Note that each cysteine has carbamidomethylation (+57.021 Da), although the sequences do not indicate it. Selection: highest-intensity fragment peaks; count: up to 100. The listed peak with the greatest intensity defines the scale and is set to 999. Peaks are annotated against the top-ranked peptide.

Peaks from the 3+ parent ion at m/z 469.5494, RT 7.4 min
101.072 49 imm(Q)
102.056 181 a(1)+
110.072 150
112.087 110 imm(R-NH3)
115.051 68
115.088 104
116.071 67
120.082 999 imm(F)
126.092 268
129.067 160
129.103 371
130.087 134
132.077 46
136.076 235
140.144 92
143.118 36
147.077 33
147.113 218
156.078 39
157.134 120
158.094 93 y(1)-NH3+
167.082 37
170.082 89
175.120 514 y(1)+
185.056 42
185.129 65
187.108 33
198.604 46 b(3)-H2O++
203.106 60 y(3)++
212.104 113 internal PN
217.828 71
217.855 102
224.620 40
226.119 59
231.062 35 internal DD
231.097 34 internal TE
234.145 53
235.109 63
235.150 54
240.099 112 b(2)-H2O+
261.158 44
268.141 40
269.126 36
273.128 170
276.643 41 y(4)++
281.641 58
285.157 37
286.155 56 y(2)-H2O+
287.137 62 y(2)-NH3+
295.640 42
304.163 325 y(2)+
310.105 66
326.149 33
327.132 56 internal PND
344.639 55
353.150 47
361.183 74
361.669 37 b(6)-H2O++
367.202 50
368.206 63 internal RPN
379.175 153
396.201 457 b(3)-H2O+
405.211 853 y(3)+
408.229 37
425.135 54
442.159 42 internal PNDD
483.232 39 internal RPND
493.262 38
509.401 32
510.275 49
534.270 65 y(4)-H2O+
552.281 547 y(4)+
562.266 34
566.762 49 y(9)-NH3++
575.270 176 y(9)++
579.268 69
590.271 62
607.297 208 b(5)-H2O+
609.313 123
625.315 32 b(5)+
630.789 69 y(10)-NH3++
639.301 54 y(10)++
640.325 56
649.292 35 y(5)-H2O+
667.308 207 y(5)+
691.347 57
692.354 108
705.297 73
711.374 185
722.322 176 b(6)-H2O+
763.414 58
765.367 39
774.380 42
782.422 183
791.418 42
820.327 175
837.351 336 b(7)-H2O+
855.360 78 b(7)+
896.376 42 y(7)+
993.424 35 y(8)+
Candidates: {"EQRPNDDFTER": "99%"}
Mods: none; Molecular formula: C57H87N19O23; Calculated monoisotopic mass: 1405.6222 Da; Cleavages seen: 10 of 10; Residues the ladder does not order: none

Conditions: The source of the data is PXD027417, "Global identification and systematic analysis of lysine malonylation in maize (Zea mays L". Organism of origin: Zea mays. Qualitative survey of lysine malonylation in maize young leaves. Leaf protein pooled from three plants was digested, fractionated and enriched with an anti-malonyllysine antibody, then analysed by LC-MS/MS to map malonylation sites; there is no comparison between conditions. Urea extraction of leaf protein, TCA precipitation, trypsin digestion, high-pH reversed-phase fractionation, anti-malonyllysine antibody enrichment; EASY-nLC 1000 nanoLC with Q Exactive Plus, data-dependent MS/MS. The sample: strain: Qingnong-11; material: young leaves; time: four-leaf stage; setting: greenhouse, 25 °C; extract: anti-malonyllysine antibody enrichment of tryptic peptides. Enzymatic digestion was performed using trypsin. Mass spectrometer Q Exactive Plus, fragmentation HCD.